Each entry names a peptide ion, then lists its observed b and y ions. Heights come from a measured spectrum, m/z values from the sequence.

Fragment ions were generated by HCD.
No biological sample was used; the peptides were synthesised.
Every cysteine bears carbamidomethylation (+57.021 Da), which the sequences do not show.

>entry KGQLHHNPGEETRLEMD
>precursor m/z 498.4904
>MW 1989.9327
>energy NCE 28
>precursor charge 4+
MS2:
[134.045,330] y_1
[265.085,50] y_2
[323.839,20] b_9(3+)
[351.196,30] b_6(2+)
[366.853,30] b_10(3+)
[408.217,260] b_7(2+)
[485.254,60] b_9(2+)
[495.583,50] b_13(3+)
[533.278,50] b_14(3+)
[549.776,70] b_10(2+)
[564.325,30] b_5
[576.292,1000] b_15(3+)
[614.297,110] b_11(2+)
[619.972,310] b_16(3+)
[621.620,40] y_16(3+)
[701.384,20] b_6
[764.361,20] y_6
[799.413,20] b_14(2+)
[815.427,50] b_7
[863.935,180] b_15(2+)
[893.403,10] y_7

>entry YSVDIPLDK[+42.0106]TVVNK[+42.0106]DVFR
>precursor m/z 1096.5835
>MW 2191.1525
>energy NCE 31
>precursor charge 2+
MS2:
[175.119,60] y_1
[251.103,280] b_2
[322.187,80] y_2
[350.171,40] b_3
[421.256,190] y_3
[465.198,700] b_4
[536.283,80] y_4
[537.279,20] b_9(2+)
[578.282,70] b_5
[675.335,20] b_6
[706.388,70] y_5
[807.946,270] y_13(2+)
[820.431,310] y_6
[864.488,30] y_14(2+)
[919.500,330] y_7
[1018.568,200] y_8
[1119.616,270] y_9
[1289.721,220] y_10
[1404.748,210] y_11
[1517.832,70] y_12
[1614.885,1000] y_13
[1727.969,10] y_14

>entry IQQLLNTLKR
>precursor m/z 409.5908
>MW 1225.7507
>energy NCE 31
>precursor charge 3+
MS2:
[175.119,430] y_1
[208.653,20] y_3(2+)
[242.150,430] b_2
[259.176,70] y_4(2+)
[303.214,200] y_2
[316.198,200] y_5(2+)
[370.208,160] b_3
[372.740,390] y_6(2+)
[416.298,250] y_3
[429.282,400] y_7(2+)
[483.293,60] b_4
[493.311,160] y_8(2+)
[517.346,430] y_4
[557.341,110] y_9(2+)
[631.389,1000] y_5
[744.473,900] y_6
[857.557,360] y_7
[985.615,20] y_8

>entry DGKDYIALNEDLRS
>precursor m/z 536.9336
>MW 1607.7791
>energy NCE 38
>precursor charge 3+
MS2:
[106.050,40] y_1
[173.056,10] b_2
[262.151,110] y_2
[301.151,100] b_3
[310.156,80] y_5(2+)
[375.235,1000] y_3
[416.178,240] b_4
[490.262,290] y_4
[579.241,370] b_5
[619.305,240] y_5
[692.325,210] b_6
[733.348,600] y_6
[763.362,250] b_7
[846.432,140] y_7
[876.446,20] b_8
[917.469,70] y_8

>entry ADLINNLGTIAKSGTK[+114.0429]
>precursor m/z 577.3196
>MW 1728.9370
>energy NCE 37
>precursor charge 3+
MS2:
[187.071,540] b_2
[261.156,440] y_1
[300.155,800] b_3
[362.203,180] y_2
[419.225,170] y_3
[506.257,330] y_4
[602.338,80] y_11(2+)
[634.352,500] y_5
[641.325,90] b_6
[705.389,1000] y_6
[818.473,400] y_7
[919.521,580] y_8
[976.542,890] y_9
[1089.626,240] y_10
[1203.669,110] y_11

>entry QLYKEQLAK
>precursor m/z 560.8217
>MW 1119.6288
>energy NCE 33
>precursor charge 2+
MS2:
[147.113,710] y_1
[218.150,530] y_2
[242.150,210] b_2
[331.234,120] y_3
[358.719,80] y_6(2+)
[405.213,80] b_3
[440.250,190] y_7(2+)
[459.293,90] y_4
[496.792,80] y_8(2+)
[588.335,410] y_5
[662.351,190] b_5
[716.430,480] y_6
[790.409,60] b_6
[879.493,1000] y_7
[992.578,140] y_8

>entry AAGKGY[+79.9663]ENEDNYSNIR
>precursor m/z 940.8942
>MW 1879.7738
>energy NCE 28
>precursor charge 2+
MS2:
[143.081,10] b_2
[175.119,190] y_1
[288.203,70] y_2
[328.198,160] b_4
[385.219,80] b_5
[402.246,80] y_3
[489.278,220] y_4
[628.249,190] b_6
[652.341,140] y_5
[757.292,120] b_7
[766.384,450] y_6
[841.346,360] y_13(2+)
[869.857,1000] y_14(2+)
[871.335,30] b_8
[881.411,230] y_7
[905.376,230] y_15(2+)
[1000.377,80] b_9
[1010.454,150] y_8
[1115.404,210] b_10
[1124.497,310] y_9
[1229.447,40] b_11
[1253.539,190] y_10
[1392.510,30] b_12
[1496.569,150] y_11
[1553.590,720] y_12
[1706.669,30] b_15

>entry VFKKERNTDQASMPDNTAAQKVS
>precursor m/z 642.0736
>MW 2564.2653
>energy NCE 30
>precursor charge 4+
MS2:
[106.050,150] y_1
[205.118,90] y_2
[247.144,40] b_2
[266.658,30] y_5(2+)
[302.177,50] y_6(2+)
[333.213,230] y_3
[352.701,40] y_7(2+)
[416.223,20] b_10(3+)
[439.902,20] b_11(3+)
[461.272,140] y_4
[468.913,30] b_12(3+)
[515.762,90] y_10(2+)
[532.309,550] y_5
[559.801,110] b_9(2+)
[581.282,20] y_11(2+)
[603.346,410] y_6
[621.300,30] b_16(3+)
[623.831,90] b_10(2+)
[645.306,140] y_18(3+)
[654.983,290] b_17(3+)
[659.349,210] b_11(2+)
[702.865,690] b_12(2+)
[768.385,1000] b_13(2+)
[818.437,50] y_8
[820.748,50] b_22(3+)
[874.425,350] b_15(2+)
[931.447,210] b_16(2+)
[933.464,40] y_9
[981.971,50] b_17(2+)
[1030.516,70] y_10
[1053.008,40] b_19(2+)
[1117.037,50] b_20(2+)
[1535.763,40] b_13

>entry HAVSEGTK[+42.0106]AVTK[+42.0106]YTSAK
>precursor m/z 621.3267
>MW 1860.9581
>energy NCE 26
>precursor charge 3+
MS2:
[147.113,70] y_1
[209.103,20] b_2
[218.150,60] y_2
[305.182,90] y_3
[308.172,30] b_3
[395.204,20] b_4
[406.230,150] y_4
[420.727,220] y_7(2+)
[426.714,260] b_8(2+)
[462.233,420] b_9(2+)
[470.261,220] y_8(2+)
[505.779,30] y_9(2+)
[511.767,70] b_10(2+)
[524.246,20] b_5
[562.291,120] b_11(2+)
[569.293,310] y_5
[581.268,60] b_6
[590.832,180] y_10(2+)
[682.315,130] b_7
[739.398,300] y_6
[779.399,30] b_14(2+)
[840.446,1000] y_7
[852.421,230] b_8
[923.458,430] b_9
[939.515,580] y_8
[1010.552,610] y_9
[1022.527,150] b_10
[1123.574,30] b_11
[1180.657,20] y_10

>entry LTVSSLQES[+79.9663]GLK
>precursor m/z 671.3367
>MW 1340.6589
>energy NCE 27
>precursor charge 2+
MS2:
[147.113,130] y_1
[215.139,460] b_2
[260.197,20] y_2
[317.218,50] y_3
[401.239,80] b_4
[484.217,50] y_4
[488.271,40] b_5
[564.271,170] y_10(2+)
[614.795,50] y_11(2+)
[741.318,70] y_6
[854.402,180] y_7
[941.434,420] y_8
[1028.466,1000] y_9
[1127.534,540] y_10
[1228.582,90] y_11